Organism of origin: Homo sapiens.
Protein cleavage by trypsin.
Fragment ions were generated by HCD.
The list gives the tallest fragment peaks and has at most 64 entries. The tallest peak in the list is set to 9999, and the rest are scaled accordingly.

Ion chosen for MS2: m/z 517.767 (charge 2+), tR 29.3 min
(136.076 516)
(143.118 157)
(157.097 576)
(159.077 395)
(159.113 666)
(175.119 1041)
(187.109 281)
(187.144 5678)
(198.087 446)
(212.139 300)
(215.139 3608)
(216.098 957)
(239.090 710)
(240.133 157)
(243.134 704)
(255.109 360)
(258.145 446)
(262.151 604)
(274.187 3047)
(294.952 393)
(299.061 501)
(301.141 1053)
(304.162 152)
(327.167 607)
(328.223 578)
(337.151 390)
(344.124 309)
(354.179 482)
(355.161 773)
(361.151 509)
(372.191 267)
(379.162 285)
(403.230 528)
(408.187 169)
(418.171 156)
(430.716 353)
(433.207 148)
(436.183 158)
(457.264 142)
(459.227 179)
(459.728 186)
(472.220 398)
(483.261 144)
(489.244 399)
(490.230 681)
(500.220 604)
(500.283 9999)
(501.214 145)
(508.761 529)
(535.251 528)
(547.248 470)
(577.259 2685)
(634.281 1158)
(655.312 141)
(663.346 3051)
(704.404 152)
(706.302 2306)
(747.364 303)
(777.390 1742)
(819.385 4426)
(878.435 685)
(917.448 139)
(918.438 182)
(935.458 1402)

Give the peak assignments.
136.076 Y immonium, 157.097 b2, 159.077 int GT, 175.119 y1, 198.087 int TN-H2O, 216.098 int TN, 240.133 b3-H2O, 258.145 b3, 274.187 y2, 354.179 b4-H2O, 355.161 b4-NH3, 361.151 int TNY-H2O, 372.191 b4, 379.162 int TNY, 403.230 y3, 430.716 y7-H2O^2, 436.183 int GTNY, 459.227 y8-H2O^2, 459.728 y8-H2O^2 iso1, 483.261 y4-NH3, 500.283 y4, 508.761 parent-H2O^2, 535.251 b5, 663.346 y5, 777.390 y6, 878.435 y7, 917.448 y8-H2O, 918.438 y8-NH3, 935.458 y8

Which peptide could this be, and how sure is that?
#1 VGTNYPEVR (99%)